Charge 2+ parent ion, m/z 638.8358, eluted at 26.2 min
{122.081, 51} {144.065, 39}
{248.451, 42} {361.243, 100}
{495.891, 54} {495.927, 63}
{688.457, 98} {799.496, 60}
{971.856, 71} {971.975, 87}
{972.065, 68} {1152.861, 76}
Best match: DTEDQLTILTK
Confidence in the match: 60%
Also possible: nothing close
Assignments:
361.243: y3
688.457: y6
799.496: y7-NH3

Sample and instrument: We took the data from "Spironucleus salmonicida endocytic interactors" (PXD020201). Sample source (organism): Spironucleus salmonicida. The sample: extract: native anti-HA co-immunoprecipitation eluate. The peptides result from digestion with trypsin. Note that the instrument was Orbitrap Fusion Lumos.